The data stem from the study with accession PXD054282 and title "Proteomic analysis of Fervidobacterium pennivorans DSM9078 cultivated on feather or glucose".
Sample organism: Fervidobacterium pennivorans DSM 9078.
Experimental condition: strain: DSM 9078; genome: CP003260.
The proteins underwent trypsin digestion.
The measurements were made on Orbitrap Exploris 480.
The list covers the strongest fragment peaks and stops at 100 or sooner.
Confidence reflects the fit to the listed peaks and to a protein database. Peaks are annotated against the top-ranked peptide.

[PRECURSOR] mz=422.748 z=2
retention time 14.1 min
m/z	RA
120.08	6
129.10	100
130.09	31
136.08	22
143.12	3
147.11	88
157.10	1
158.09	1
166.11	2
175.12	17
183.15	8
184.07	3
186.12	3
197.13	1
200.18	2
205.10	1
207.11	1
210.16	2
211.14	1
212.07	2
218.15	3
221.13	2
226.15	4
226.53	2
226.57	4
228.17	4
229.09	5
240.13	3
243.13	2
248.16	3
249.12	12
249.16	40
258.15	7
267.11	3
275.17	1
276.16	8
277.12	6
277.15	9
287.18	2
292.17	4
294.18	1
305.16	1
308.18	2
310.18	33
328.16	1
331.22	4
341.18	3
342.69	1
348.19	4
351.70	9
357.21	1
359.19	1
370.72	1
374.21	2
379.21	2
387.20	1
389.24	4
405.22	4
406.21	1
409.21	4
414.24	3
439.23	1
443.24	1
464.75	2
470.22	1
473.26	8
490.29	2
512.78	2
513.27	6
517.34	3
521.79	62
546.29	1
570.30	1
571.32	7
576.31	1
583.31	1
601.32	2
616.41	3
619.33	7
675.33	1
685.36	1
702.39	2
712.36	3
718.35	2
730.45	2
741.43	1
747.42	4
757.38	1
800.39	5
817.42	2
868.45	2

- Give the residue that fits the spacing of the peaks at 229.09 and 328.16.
  It works out to 99.07, which fits valine (V) (residue mass 99.07).

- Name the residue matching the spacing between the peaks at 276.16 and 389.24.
  Subtraction gives 113.08, which matches the residue mass of leucine or isoleucine (L/I) (113.08).

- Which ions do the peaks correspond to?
  147.11 = y1 +K | 276.16 = y2 +E | 389.24 = y3 +L | 517.34 = y4 +K | 616.41 = y5 +V | 730.45 = y6 +N | 229.09 = b2 +NN | 328.16 = b3 +V | 129.10 = y1-H2O | 130.09 = y1-NH3 | 258.15 = y2-H2O | 357.21 = y6-NH3 2+ | 212.07 = b2-NH3 | 439.23 = b4-NH3 | 341.18 = b6-NH3 2+ | 414.24 = parent-NH3 2+

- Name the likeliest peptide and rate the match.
  NNVKLEK
Reliability: confident, 99%

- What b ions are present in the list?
  b2 and b3.

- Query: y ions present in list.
  y1, y2, y3, y4, y5 and y6.

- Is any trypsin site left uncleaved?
  1 left uncut: after K4.

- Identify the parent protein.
  Actin-like ATPase involved in cell division (Ferpe_0455, H9UAQ1), residues 66 to 72.